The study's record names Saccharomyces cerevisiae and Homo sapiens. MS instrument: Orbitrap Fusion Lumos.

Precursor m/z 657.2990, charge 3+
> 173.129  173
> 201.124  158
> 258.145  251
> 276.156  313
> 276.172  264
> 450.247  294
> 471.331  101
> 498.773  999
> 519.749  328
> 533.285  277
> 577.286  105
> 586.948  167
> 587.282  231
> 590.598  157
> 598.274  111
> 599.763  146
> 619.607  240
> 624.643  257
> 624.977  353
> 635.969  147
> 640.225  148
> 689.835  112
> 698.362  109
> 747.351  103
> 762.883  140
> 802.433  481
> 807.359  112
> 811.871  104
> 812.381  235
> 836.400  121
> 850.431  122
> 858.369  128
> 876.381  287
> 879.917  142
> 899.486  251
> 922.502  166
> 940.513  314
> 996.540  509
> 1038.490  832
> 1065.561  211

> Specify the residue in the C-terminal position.
The residue is lysine (K).

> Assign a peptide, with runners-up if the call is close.
LSM[+15.9949]EDSKS[+79.9663]PPPKATEEK
Reliability: 0.98

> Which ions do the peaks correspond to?
498.773: y(9)^2 | 996.540: y(9) | 802.433: y(7) | 624.977: parent-H3PO4^3+i | 276.156: y(2) | 450.247: y(8)^2 | 876.381: b(8)-H3PO4 | 533.285: y(10)-H3PO4^2 | 624.643: parent-H3PO4^3 | 899.486: y(8) | 258.145: y(2)-H2O | 619.607: y(16)^3 | 1065.561: y(10)-H3PO4 | 173.129: a(2) | 201.124: b(2) | 590.598: y(15)^3 | 635.969: parent-CH4SO^3 | 879.917: y(16)-H3PO4^2 | 762.883: y(14)-H3PO4^2 | 836.400: y(15)-H3PO4^2 | 689.835: y(12)^2 | 807.359: b(7) | 698.362: y(13)-H3PO4^2 | 577.286: y(5) | 811.871: y(14)^2 | 747.351: y(13)^2